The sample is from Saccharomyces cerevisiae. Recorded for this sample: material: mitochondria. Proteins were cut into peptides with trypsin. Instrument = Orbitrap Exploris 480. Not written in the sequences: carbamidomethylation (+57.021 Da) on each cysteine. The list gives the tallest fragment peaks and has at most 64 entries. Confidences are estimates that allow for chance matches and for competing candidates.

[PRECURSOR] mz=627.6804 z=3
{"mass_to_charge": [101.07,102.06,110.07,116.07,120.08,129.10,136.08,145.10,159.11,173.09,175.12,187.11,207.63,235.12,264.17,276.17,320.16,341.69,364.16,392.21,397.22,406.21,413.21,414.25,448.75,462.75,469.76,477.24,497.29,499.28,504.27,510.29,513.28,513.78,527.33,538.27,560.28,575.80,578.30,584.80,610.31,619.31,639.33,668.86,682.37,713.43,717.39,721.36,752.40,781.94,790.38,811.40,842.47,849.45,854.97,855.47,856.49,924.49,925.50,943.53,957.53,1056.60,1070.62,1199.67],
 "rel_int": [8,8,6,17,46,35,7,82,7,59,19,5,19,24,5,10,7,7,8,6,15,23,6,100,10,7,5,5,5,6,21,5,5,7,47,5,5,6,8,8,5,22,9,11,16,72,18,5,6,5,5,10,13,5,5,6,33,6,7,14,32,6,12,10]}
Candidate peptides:
1. TAFKPHELTE[Methyl]SVLPAAR	90%
Modified residues: methylation on E10 | Elemental formula: C85H137N23O25 | Monoisotopic mass: 1880.0156 Da | Intensity explained: 81% | Bond coverage: 12 of 16 | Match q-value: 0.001 | Precursor neutral mass: 1880.019 Da
Matched peaks: [(414.25, "y4"), (145.10, "a2"), (713.43, "y7"), (173.09, "b2"), (527.33, "y5"), (120.08, "immonium F"), (856.49, "y8"), (957.53, "y9"), (235.12, "int. PH"), (406.21, "b7++"), (619.31, "b11-H2O++"), (504.27, "b9-H2O++"), (207.63, "y4++"), (175.12, "y1"), (717.39, "y13++"), (682.37, "b6"), (397.22, "y4-NH3"), (1070.62, "y10"), (668.86, "y12++"), (811.40, "b7"), (1199.67, "y11"), (276.17, "int. FK"), (578.30, "int. PHELT"), (364.16, "int. PHE"), (584.80, "b10++"), (102.06, "immonium E"), (341.69, "b6++"), (159.11, "int. SV-CO"), (320.16, "b3"), (462.75, "b8++"), (925.50, "b8 isotope"), (924.49, "b8"), (110.07, "immonium H"), (855.47, "y15++ isotope"), (575.80, "b10-H2O++"), (510.29, "int. FKPH"), (187.11, "int. SV"), (477.24, "int. PHEL"), (854.97, "y15++"), (264.17, "y5++"), (513.28, "b9++")]